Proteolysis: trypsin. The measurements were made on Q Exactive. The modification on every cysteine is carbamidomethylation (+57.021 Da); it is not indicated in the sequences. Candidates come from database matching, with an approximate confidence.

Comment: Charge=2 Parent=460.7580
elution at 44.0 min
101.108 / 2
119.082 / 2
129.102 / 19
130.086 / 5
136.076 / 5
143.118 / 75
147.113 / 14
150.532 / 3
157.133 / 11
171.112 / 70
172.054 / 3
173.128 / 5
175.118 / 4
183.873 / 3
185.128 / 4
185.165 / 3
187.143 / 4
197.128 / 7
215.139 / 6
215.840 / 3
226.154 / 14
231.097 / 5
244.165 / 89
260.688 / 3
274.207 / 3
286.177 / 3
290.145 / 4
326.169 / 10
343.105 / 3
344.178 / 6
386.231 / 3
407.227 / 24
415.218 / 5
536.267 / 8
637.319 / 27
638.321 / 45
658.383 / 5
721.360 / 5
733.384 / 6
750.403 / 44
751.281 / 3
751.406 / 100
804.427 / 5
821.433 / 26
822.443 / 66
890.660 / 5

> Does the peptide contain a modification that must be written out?
No, nothing to report.

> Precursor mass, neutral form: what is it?
M = (m/z − 1.00728) × 2 = 919.501 Da.

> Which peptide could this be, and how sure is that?
VALTEYPK, 99%

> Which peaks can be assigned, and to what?
244.165 -> y2, 143.118 -> a2, 171.112 -> b2, 750.403 -> y6, 637.319 -> y5, 821.433 -> y7, 407.227 -> y3, 129.102 -> y1-H2O, 226.154 -> y2-H2O, 147.113 -> y1, 157.133 -> internal AL-CO, 536.267 -> y4, 197.128 -> internal LT-H2O, 215.139 -> internal LT, 415.218 -> internal ALTE, 231.097 -> internal TE, 136.076 -> immonium Y, 130.086 -> y1-NH3, 187.143 -> internal LT-CO, 185.128 -> internal AL, 286.177 -> internal ALT, 101.108 -> immonium K

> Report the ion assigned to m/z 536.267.
What appears at m/z 536.267 is y4, namely the last 4 residues (EYPK), charge 1+.